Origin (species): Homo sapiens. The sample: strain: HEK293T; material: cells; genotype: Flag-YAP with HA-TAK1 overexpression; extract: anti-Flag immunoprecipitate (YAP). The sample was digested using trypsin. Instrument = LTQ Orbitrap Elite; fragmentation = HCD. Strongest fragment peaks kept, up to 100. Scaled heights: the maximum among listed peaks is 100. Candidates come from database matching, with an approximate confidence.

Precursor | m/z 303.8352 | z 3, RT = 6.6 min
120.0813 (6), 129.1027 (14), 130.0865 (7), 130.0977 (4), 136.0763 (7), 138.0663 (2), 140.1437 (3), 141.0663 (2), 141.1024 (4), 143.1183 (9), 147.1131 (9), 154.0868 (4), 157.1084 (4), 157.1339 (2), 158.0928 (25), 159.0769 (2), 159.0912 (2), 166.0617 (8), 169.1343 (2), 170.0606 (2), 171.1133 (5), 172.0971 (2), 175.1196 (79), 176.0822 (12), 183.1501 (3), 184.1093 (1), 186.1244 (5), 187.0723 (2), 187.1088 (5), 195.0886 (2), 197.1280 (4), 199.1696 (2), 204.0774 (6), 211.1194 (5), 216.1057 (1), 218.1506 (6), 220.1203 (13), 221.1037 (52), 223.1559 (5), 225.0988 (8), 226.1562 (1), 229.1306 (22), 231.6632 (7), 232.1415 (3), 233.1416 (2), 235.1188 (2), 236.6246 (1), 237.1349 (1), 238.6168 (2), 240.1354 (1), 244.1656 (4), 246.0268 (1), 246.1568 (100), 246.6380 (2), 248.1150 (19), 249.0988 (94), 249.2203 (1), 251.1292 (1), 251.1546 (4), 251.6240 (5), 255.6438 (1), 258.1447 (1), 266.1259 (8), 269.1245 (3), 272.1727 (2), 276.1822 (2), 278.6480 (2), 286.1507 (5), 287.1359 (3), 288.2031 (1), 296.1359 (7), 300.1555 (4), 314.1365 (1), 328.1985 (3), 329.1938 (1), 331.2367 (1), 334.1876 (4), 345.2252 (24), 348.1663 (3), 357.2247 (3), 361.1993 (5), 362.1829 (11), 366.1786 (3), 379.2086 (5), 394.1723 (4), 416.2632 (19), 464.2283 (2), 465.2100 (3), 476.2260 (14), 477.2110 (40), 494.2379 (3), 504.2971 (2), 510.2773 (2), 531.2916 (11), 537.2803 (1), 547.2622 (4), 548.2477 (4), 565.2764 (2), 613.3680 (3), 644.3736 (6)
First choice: QHIDAVAR (confident, 99%)
Calculated monoisotopic mass: 908.4828 Da
Matched intensity: 64%
Cleavages seen: 6 of 7
Organism: Homo sapiens
Residues the ladder does not order: Q1-H2
What each peak is: 175.1196 y1, 246.1568 y2, 345.2252 y3, 416.2632 y4, 531.2916 y5, 644.3736 y6, 266.1259 b2, 379.2086 b3, 494.2379 b4, 565.2764 b5, 157.1084 y1-H2O, 158.0928 y1-NH3, 229.1306 y2-NH3, 328.1985 y3-NH3, 248.1150 b2-H2O, 249.0988 b2-NH3, 361.1993 b3-H2O, 362.1829 b3-NH3, 476.2260 b4-H2O, 477.2110 b4-NH3, 238.6168 b4-H2O²⁺, 547.2622 b5-H2O, 548.2477 b5-NH3, 537.2803 a5, 143.1183 int(AV-CO), 159.0769 int(DA-CO), 171.1133 int(AV), 187.0723 int(DA), 300.1555 int(IDA), 366.1786 int(HID)